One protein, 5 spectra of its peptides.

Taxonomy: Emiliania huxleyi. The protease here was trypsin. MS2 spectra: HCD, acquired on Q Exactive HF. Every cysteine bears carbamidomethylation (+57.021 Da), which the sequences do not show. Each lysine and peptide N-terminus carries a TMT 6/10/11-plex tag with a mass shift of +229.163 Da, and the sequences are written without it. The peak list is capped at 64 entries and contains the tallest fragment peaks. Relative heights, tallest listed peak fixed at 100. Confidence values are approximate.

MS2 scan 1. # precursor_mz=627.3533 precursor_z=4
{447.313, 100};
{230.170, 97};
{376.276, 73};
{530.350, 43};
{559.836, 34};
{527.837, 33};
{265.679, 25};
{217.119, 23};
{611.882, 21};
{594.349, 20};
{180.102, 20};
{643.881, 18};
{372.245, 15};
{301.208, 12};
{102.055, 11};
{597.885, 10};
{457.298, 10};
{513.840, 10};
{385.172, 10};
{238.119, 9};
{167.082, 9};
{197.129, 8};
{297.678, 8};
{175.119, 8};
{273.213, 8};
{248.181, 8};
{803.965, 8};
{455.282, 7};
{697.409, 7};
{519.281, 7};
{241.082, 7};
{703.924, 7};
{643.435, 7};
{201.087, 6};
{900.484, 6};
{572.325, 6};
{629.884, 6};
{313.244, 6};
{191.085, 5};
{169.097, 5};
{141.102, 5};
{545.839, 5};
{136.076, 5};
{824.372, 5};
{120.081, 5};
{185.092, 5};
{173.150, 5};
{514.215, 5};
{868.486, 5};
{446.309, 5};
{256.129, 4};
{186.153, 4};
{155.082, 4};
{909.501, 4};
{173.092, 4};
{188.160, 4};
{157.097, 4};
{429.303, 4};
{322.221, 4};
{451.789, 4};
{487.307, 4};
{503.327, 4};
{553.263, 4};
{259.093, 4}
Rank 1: AAM[+15.9949]LEKPAPSAEELM[+15.9949]AK (99%)
Ion assignments: 447.313: y2 | 230.170: whole tag | 376.276: y1 | 530.350: y3-CH4SO | 559.836: b6++ | 265.679: y3-CH4SO++ | 594.349: y3 | 643.881: b8++ | 372.245: b2 | 301.208: b1 | 102.055: Imm-E | 385.172: int PSAE | 238.119: int APS-H2O | 297.678: y3++ | 273.213: a1 | 455.282: b3-CH4SO | 697.409: b5-CH4SO | 519.281: b3 | 643.435: y4-CH4SO | 900.484: b13++ | 514.215: int PSAEE | 256.129: int APS | 429.303: y2-H2O | 553.263: int PAPSAE

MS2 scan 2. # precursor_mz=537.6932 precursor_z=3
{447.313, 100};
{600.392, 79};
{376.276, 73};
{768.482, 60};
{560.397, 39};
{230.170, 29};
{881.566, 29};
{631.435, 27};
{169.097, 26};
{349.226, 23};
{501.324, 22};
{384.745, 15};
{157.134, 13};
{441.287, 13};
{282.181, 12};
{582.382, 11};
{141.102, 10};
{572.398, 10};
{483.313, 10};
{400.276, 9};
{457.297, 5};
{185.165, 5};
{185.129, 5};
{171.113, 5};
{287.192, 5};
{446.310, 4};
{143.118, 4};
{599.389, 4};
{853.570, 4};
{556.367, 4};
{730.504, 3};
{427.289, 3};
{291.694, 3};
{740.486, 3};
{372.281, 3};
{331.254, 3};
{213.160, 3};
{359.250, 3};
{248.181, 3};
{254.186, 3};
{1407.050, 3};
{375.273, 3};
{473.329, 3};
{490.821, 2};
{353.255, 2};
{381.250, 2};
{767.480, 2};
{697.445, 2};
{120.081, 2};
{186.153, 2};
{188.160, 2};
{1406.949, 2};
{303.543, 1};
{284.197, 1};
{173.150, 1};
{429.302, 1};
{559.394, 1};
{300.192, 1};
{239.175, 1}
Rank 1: GLTVPALVALAK (99%)
Ion assignments: 447.313: y2 | 600.392: b4 | 376.276: y1 | 768.482: b6 | 560.397: y3 | 230.170: whole tag | 881.566: b7 | 631.435: y4 | 169.097: int PA | 501.324: b3 | 157.134: int AL-CO | 282.181: int PAL | 582.382: b4-H2O | 141.102: int PA-CO | 572.398: a4 | 483.313: b3-H2O | 400.276: b2 | 185.165: int LV-CO | 185.129: int AL | 171.113: int VA | 287.192: b1 | 143.118: int VA-CO | 853.570: a7 | 730.504: y5 | 740.486: a6 | 372.281: a2 | 213.160: int LV | 359.250: y1-NH3 | 473.329: a3 | 381.250: int VPAL | 697.445: b5 | 284.197: int ALV | 429.302: y2-H2O

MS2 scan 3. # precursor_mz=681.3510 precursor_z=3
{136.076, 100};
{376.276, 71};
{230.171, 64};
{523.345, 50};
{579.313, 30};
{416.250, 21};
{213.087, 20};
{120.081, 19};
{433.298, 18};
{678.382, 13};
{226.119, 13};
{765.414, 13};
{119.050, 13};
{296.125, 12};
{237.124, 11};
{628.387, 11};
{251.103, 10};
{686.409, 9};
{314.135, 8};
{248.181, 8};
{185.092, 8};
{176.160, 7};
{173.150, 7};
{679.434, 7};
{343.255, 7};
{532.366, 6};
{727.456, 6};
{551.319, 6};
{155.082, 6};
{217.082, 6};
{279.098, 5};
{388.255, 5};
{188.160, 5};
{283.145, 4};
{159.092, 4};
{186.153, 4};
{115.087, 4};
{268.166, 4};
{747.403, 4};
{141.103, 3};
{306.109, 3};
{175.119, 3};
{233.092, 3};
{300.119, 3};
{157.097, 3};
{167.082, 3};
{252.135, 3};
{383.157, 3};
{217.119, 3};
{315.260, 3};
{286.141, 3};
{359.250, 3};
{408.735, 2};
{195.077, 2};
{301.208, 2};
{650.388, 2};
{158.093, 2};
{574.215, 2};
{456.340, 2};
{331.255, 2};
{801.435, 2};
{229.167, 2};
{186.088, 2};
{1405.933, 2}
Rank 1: WYVSPDTYDYFK (99%)
Ion assignments: 136.076: Imm-Y | 376.276: y1 | 230.171: whole tag | 523.345: y2 | 579.313: b2 | 416.250: b1 | 213.087: int PD | 120.081: Imm-F | 678.382: b3 | 765.414: b4 | 296.125: int PDT-H2O | 251.103: int YD-CO | 686.409: y3 | 314.135: int PDT | 185.092: int SP | 551.319: a2 | 217.082: int DT | 279.098: int YD | 388.255: a1 | 159.092: Imm-W | 747.403: b4-H2O | 300.119: int SPD | 157.097: int SP-CO | 167.082: int SP-H2O | 359.250: y1-NH3 | 650.388: a3 | 801.435: y4

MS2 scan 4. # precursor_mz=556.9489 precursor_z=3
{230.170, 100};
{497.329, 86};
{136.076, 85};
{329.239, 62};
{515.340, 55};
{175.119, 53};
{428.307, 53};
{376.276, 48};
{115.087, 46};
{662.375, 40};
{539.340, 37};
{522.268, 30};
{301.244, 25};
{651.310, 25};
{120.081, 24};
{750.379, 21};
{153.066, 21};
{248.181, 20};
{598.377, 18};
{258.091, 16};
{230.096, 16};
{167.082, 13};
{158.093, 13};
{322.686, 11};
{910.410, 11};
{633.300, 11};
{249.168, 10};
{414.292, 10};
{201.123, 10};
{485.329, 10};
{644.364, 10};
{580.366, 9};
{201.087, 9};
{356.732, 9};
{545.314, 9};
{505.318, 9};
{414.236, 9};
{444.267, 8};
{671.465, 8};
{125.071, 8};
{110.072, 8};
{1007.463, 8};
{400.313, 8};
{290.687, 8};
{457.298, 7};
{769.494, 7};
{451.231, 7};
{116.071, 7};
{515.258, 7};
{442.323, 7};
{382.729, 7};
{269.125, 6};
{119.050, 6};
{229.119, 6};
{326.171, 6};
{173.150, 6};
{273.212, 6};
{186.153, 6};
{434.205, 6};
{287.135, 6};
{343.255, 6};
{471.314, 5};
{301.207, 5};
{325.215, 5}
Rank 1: VVSM[+15.9949]PCVEAFER (99%)
Ion assignments: 230.170: whole tag | 497.329: b3-H2O | 329.239: b1 | 515.340: b3 | 175.119: y1 | 428.307: b2 | 662.375: b4 | 522.268: y4 | 301.244: a1 | 651.310: y5 | 120.081: Imm-F | 750.379: y6 | 598.377: b4-CH4SO | 258.091: int PC | 230.096: int PC-CO | 158.093: y1-NH3 | 910.410: y7 | 633.300: y5-H2O | 201.123: int VE-CO | 644.364: b4-H2O | 201.087: int EA | 1007.463: y8 | 400.313: a2 | 451.231: y3 | 229.119: int VE | 434.205: y3-NH3 | 287.135: y2-NH3

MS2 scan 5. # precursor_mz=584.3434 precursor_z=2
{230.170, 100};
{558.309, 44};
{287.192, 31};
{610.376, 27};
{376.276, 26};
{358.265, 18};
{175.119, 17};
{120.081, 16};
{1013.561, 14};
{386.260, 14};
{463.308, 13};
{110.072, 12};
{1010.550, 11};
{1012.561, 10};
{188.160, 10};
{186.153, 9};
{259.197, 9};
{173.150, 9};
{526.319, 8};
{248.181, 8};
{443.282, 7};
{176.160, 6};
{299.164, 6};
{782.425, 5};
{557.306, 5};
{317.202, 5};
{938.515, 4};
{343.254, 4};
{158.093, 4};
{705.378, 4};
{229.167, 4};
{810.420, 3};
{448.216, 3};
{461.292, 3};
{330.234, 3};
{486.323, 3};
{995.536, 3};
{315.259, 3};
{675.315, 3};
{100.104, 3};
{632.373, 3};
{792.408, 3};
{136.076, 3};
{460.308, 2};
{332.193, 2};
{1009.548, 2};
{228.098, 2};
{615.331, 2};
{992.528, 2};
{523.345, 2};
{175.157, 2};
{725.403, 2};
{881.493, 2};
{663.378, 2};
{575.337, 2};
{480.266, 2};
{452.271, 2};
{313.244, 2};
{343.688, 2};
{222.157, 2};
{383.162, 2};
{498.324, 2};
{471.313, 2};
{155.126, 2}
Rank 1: GVGDFSK (99%)
Ion assignments: 230.170: whole tag | 558.309: b4 | 287.192: b1 | 610.376: y3 | 376.276: y1 | 358.265: a2 | 120.081: Imm-F | 386.260: b2 | 463.308: y2 | 259.197: a1 | 443.282: b3 | 782.425: y5 | 705.378: b5 | 792.408: b6 | 725.403: y4 | 881.493: y6 | 575.337: precursor-H2O++

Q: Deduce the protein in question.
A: Transketolase (EMIHUDRAFT_437959, R1DMT8).

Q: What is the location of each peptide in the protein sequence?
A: WYVSPDTYDYFK (326-337), AAMLEKPAPSAEELMAK (365-381), GVGDFSK (428-434), VVSMPCVEAFER (616-627), GLTVPALVALAK (683-694).

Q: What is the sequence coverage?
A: They account for 60 of the protein's 694 residues (9%).